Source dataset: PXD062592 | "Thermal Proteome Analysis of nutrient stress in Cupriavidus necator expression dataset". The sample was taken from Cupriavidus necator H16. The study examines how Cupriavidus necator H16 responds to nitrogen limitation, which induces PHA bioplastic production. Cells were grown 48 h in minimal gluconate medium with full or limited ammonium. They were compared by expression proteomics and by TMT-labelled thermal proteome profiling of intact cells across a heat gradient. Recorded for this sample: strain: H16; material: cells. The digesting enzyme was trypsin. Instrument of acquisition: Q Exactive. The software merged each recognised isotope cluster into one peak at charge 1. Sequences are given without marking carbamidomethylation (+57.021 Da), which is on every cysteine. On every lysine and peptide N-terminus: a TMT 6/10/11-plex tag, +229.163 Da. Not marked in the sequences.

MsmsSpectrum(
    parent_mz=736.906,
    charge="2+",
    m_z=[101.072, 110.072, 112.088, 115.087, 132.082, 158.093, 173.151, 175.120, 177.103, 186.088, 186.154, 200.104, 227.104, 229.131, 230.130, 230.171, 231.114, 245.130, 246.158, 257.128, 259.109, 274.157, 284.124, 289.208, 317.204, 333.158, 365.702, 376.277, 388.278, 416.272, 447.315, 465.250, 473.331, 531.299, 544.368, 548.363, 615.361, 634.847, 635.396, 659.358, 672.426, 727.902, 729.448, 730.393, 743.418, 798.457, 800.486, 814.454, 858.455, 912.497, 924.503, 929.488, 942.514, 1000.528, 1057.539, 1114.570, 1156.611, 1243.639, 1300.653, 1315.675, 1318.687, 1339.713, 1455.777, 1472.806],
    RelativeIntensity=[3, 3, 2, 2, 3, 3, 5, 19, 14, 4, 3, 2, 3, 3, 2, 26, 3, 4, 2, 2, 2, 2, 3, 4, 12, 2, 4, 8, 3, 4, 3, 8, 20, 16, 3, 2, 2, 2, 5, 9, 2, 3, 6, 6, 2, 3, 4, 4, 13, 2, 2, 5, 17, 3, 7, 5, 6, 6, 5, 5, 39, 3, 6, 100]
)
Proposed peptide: SVDQAQAANIAR
Certainty: near certain
PTMs: only the fixed ones
Chemical formula: C58[13C]4H106N19[15N]O21
Backbone bonds with an ion: 11 of 11
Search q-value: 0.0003
Protein match: Transaldolase (tal, Q0K979)
Organism: Cupriavidus necator
Order not fixed by the main ion series: none
Fragment annotation: imm. Q = 101.072 | imm. R-NH3 = 112.088 | y1-NH3 = 158.093 | y1 = 175.120 | y2-NH3 = 229.131 | cleaved tag = 230.171 | y2 = 246.158 | int(AAN) = 257.128 | a1 = 289.208 | b1 = 317.204 | a2 = 388.278 | b2 = 416.272 | b3 = 531.299 | y6 = 615.361 | b4 = 659.358 | precursor-H2O++ = 727.902 | b5 = 730.393 | y7 = 743.418 | y8 = 814.454 | b6 = 858.455 | b7 = 929.488 | y9 = 942.514 | b8 = 1000.528 | y10 = 1057.539 | b9 = 1114.570 | y11 = 1156.611 | precursor = 1472.806